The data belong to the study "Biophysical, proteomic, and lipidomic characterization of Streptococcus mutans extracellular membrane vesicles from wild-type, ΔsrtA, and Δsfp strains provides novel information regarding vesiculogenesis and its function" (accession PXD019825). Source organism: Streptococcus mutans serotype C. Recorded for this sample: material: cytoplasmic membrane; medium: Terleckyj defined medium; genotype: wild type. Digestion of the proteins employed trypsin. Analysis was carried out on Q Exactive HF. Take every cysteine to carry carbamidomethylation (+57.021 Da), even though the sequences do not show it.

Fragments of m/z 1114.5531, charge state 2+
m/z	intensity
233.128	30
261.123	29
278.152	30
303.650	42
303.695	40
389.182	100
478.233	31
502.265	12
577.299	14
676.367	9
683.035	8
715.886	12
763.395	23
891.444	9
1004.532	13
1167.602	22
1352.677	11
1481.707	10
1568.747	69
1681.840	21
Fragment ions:
278.152 → y2
478.233 → y4
577.299 → y5
676.367 → y6
763.395 → y7
891.444 → y8
1004.532 → y9
1167.602 → y10
1352.677 → y12
1481.707 → y13
1568.747 → y14
1681.840 → y15
261.123 → y2-NH3
389.182 → y3-H2O
502.265 → int(PYQI)
Top candidate: SAPYQISENAYLQSVVAEMK (confidence 99%)
Modified residues: none; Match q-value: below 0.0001; From protein: Phosphotransferase family protein (IGS65_005795, A0AAX1K1D4); Residues the ladder does not order: S1-Q5, N9-A10, A17-E18, M19-K20